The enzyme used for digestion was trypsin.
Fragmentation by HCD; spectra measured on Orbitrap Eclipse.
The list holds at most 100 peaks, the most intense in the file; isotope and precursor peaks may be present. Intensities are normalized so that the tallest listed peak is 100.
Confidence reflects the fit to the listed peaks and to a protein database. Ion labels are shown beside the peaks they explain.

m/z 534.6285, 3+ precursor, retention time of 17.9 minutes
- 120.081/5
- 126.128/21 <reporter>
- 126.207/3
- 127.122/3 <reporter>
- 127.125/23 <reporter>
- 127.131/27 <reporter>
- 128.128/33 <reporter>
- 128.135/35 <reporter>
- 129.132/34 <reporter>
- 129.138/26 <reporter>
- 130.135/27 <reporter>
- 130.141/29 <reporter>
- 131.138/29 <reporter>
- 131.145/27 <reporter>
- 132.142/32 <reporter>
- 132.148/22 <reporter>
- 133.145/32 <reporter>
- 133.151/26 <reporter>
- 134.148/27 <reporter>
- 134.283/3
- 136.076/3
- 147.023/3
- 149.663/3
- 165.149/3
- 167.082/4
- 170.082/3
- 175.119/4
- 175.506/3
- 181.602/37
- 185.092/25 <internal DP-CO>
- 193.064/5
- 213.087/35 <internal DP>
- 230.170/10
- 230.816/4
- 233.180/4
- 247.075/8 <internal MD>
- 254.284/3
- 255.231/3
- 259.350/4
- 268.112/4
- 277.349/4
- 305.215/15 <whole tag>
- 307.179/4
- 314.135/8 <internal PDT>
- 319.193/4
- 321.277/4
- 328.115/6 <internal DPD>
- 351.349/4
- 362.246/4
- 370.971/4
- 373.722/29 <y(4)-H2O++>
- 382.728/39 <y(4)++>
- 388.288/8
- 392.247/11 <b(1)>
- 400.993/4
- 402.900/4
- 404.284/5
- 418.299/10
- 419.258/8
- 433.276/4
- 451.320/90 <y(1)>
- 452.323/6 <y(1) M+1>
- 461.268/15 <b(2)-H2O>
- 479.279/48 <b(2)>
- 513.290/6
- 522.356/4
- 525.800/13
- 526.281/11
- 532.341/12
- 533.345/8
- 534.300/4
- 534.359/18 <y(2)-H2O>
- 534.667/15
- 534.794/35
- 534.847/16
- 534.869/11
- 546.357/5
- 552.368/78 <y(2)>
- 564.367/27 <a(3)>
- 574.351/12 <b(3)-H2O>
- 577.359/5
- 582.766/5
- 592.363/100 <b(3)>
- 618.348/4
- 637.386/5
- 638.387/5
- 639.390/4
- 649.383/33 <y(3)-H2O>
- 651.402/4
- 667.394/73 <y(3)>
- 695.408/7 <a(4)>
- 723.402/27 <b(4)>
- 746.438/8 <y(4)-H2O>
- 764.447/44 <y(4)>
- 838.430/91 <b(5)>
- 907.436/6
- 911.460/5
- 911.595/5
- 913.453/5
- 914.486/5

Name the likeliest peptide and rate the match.
1. (+304.21)-SSLMDPDTK(+304.21), near certain

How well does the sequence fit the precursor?
Referenced to the computed m/z of 534.6282, the error is +0.6 ppm.